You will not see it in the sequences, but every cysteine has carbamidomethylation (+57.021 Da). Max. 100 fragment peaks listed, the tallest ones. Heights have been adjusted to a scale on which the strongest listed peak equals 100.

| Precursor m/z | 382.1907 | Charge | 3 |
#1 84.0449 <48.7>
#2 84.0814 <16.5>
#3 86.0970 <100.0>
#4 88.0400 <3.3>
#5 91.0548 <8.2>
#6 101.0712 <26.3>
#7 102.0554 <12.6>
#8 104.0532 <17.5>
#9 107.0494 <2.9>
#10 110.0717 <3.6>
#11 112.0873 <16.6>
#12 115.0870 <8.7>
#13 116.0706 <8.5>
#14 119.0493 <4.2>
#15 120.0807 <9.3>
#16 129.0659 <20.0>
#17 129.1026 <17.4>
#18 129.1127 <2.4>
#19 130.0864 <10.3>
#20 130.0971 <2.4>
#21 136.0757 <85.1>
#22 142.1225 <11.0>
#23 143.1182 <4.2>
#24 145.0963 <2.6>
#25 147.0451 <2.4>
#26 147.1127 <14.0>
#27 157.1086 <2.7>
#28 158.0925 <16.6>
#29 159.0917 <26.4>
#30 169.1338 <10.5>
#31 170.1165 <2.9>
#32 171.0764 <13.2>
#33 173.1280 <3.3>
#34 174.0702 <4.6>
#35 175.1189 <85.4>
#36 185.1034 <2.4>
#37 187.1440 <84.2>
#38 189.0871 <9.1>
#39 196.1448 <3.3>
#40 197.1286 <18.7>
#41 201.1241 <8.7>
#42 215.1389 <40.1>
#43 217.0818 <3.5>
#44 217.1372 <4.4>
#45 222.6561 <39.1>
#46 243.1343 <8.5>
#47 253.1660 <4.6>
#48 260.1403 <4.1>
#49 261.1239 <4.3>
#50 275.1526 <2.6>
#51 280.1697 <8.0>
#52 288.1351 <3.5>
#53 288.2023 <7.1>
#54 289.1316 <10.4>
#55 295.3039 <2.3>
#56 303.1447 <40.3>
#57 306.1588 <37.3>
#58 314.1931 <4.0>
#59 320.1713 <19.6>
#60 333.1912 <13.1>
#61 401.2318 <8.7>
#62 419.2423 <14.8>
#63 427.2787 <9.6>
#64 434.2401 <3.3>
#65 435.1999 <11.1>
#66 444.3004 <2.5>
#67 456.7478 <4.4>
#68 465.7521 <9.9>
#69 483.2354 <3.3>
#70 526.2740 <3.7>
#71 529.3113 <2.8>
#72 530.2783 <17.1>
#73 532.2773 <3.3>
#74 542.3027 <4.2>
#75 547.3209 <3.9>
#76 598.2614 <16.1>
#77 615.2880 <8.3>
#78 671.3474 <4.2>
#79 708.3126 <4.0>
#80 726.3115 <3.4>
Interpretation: YRYDQLMR (0.99)
Theoretical neutral mass: 1143.5495 Da
Share of listed intensity explained: 51%
Precursor neutral mass: 1143.550 Da
Residues whose order the peaks leave open: Y1-R2
Explained peaks: 175.12 = y1, 306.16 = y2, 419.24 = y3, 320.17 = b2, 483.24 = b3, 598.26 = b4, 157.11 = y1-H2O, 158.09 = y1-NH3, 289.13 = y2-NH3, 401.23 = y3-H2O, 530.28 = y4-NH3, 303.14 = b2-NH3, 708.31 = b5-H2O, 435.20 = int RYD, 84.04 = immonium Q-NH3, 86.10 = immonium L/I, 88.04 = immonium D, 101.07 = immonium Q, 104.05 = immonium M, 112.09 = immonium R-NH3, 129.11 = immonium R, 136.08 = immonium Y

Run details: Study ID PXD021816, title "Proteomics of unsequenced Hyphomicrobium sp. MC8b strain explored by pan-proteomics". The sample comes from Hyphomicrobium sp. MC8b. The proteins had been digested by trypsin. Instrument: Q Exactive HF.